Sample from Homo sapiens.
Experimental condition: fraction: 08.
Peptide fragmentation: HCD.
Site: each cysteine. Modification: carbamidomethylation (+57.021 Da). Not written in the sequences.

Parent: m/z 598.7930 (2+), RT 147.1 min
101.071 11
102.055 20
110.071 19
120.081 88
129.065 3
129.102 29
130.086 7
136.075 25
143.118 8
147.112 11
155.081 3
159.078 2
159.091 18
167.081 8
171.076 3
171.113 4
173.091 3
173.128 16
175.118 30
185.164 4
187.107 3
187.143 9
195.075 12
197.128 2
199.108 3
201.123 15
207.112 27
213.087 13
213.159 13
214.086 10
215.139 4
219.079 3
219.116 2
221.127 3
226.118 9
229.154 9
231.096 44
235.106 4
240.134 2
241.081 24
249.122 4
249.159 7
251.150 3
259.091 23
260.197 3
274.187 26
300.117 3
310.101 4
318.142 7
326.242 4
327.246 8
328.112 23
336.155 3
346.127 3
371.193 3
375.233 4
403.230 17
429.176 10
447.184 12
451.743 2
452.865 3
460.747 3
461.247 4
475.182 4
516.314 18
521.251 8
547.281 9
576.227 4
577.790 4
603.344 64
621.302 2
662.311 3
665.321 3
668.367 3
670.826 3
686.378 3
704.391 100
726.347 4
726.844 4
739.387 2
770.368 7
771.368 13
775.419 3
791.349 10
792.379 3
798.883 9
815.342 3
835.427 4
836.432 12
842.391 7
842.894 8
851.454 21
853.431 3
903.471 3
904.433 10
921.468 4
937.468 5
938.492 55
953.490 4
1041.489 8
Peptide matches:
1. EESFTSLEVR [likely, 80%]
2. EQ[+0.9840]SFTSLEVR [unlikely, 10%]
Neutral mass: 1195.571 Da
Assigned peaks (top candidate):
mz,ion
704.391,y6
120.081,imm. F
603.344,y5
938.492,y8
231.096,a2
175.118,y1
207.112,SF-CO internal
274.187,y2
241.081,b2-H2O
328.112,b3-H2O
259.091,b2
851.454,y7
102.055,a1
516.314,y4
403.230,y3
173.128,SL-CO internal
201.123,SL internal
318.142,SFT-H2O internal
235.106,SF internal
576.227,b5-H2O
249.122,FT internal
921.468,y8-NH3
475.182,b4-H2O
221.127,FT-CO internal
460.747,y8-H2O^2
346.127,b3
336.155,SFT internal
686.378,y6-H2O